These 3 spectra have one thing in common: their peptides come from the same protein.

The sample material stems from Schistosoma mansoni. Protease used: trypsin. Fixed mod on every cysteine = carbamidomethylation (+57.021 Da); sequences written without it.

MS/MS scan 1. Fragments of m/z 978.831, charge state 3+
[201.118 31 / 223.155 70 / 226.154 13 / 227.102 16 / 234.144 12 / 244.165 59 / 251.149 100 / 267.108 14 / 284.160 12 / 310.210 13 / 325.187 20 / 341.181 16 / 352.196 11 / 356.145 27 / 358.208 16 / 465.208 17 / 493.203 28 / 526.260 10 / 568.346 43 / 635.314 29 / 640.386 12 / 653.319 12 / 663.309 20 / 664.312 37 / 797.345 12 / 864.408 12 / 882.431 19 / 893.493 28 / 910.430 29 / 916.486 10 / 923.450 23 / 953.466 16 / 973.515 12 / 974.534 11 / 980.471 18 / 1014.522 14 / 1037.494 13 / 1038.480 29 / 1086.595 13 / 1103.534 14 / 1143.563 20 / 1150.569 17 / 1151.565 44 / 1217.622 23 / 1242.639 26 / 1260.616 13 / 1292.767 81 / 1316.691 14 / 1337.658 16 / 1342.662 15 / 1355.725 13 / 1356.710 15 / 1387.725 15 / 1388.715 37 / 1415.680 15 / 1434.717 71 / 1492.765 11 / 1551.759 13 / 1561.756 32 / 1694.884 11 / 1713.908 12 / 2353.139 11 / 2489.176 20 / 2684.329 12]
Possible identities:
1. HLTETATQATSVTTHIVESSQHEIVSK - 99%
Ion assignments:
[201.118 31 none / 223.155 70 a2 / 226.154 13 none / 227.102 16 none / 234.144 12 y2 / 244.165 59 none / 251.149 100 b2 / 267.108 14 none / 284.160 12 none / 310.210 13 none / 325.187 20 none / 341.181 16 none / 352.196 11 b3 / 356.145 27 none / 358.208 16 none / 465.208 17 none / 493.203 28 none / 526.260 10 none / 568.346 43 none / 635.314 29 b6-H2O / 640.386 12 none / 653.319 12 b6 / 663.309 20 none / 664.312 37 none / 797.345 12 none / 864.408 12 b8-H2O / 882.431 19 b8 / 893.493 28 none / 910.430 29 none / 916.486 10 none / 923.450 23 none / 953.466 16 b9 / 973.515 12 none / 974.534 11 none / 980.471 18 none / 1014.522 14 y9 / 1037.494 13 b10-NH3 / 1038.480 29 none / 1086.595 13 none / 1103.534 14 b21-NH3^2+ / 1143.563 20 y10 / 1150.569 17 none / 1151.565 44 none / 1217.622 23 none / 1242.639 26 y11 / 1260.616 13 none / 1292.767 81 none / 1316.691 14 none / 1337.658 16 none / 1342.662 15 y25^2+ / 1355.725 13 y12 / 1356.710 15 none / 1387.725 15 none / 1388.715 37 none / 1415.680 15 none / 1434.717 71 none / 1492.765 11 y13 / 1551.759 13 none / 1561.756 32 b15-H2O / 1694.884 11 y15 / 1713.908 12 none / 2353.139 11 none / 2489.176 20 b23 / 2684.329 12 y25]

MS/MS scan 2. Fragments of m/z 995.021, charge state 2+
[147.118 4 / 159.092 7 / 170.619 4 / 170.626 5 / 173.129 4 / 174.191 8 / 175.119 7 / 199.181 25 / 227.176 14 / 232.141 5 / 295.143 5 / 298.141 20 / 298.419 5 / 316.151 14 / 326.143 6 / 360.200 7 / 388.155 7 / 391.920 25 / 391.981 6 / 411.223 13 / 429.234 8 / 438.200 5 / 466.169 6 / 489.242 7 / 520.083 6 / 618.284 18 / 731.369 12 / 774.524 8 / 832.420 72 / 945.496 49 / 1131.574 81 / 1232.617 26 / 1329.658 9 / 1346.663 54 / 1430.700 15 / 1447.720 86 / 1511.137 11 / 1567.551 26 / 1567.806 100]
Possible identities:
1. LLDSLTNTWITIEEGAGR - 99%
Ion assignments:
[147.118 4 none / 159.092 7 W immonium / 170.619 4 none / 170.626 5 none / 173.129 4 none / 174.191 8 none / 175.119 7 y1 / 199.181 25 a2 / 227.176 14 b2 / 232.141 5 y2 / 295.143 5 none / 298.141 20 internal LDS-H2O / 298.419 5 none / 316.151 14 internal LDS / 326.143 6 none / 360.200 7 y4 / 388.155 7 none / 391.920 25 none / 391.981 6 none / 411.223 13 b4-H2O / 429.234 8 b4 / 438.200 5 none / 466.169 6 none / 489.242 7 y5 / 520.083 6 none / 618.284 18 y6 / 731.369 12 y7 / 774.524 8 none / 832.420 72 y8 / 945.496 49 y9 / 1131.574 81 y10 / 1232.617 26 y11 / 1329.658 9 none / 1346.663 54 y12 / 1430.700 15 y13-NH3 / 1447.720 86 y13 / 1511.137 11 none / 1567.551 26 none / 1567.806 100 none]

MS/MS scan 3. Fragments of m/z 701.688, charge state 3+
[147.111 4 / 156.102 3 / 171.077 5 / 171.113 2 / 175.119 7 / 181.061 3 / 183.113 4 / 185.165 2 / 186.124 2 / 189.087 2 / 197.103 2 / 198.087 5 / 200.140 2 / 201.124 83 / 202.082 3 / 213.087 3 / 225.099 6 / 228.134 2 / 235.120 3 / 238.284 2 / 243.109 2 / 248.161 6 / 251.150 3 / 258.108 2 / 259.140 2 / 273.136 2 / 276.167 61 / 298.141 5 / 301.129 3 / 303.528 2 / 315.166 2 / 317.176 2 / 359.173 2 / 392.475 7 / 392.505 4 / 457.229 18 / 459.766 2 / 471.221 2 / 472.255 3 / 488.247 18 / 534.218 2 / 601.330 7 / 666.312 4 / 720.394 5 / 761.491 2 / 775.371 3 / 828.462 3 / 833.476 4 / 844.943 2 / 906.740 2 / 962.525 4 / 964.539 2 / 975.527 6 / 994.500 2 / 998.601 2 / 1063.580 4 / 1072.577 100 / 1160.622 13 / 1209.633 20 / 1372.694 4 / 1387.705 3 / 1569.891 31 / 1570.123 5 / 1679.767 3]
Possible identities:
1. DLSTSNLYHPFNILPDTR - 99%
Ion assignments:
[147.111 4 none / 156.102 3 none / 171.077 5 internal ST-H2O / 171.113 2 none / 175.119 7 y1 / 181.061 3 none / 183.113 4 none / 185.165 2 none / 186.124 2 none / 189.087 2 internal ST / 197.103 2 none / 198.087 5 none / 200.140 2 internal NL-CO / 201.124 83 a2 / 202.082 3 internal SN / 213.087 3 internal PD / 225.099 6 none / 228.134 2 internal NL / 235.120 3 internal HP / 238.284 2 none / 243.109 2 none / 248.161 6 none / 251.150 3 none / 258.108 2 none / 259.140 2 y2-NH3 / 273.136 2 internal YH-CO / 276.167 61 y2 / 298.141 5 b3-H2O / 301.129 3 internal YH / 303.528 2 none / 315.166 2 internal SNL / 317.176 2 none / 359.173 2 internal PFN / 392.475 7 none / 392.505 4 none / 457.229 18 none / 459.766 2 none / 471.221 2 y4-NH3 / 472.255 3 internal PFNI / 488.247 18 y4 / 534.218 2 none / 601.330 7 y5 / 666.312 4 none / 720.394 5 none / 761.491 2 none / 775.371 3 none / 828.462 3 y7 / 833.476 4 none / 844.943 2 none / 906.740 2 none / 962.525 4 none / 964.539 2 none / 975.527 6 y8 / 994.500 2 none / 998.601 2 none / 1063.580 4 none / 1072.577 100 y9 / 1160.622 13 none / 1209.633 20 y10 / 1372.694 4 y11 / 1387.705 3 none / 1569.891 31 none / 1570.123 5 none / 1679.767 3 none]

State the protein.
RRM domain-containing protein (A0A5K4F3L3).

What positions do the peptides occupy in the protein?
HLTETATQATSVTTHIVESSQHEIVSK (19-45), LLDSLTNTWITIEEGAGR (1034-1051), DLSTSNLYHPFNILPDTR (1231-1248).

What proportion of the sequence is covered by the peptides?
Residues covered: 63; residues in the protein: 1310; coverage: 5%.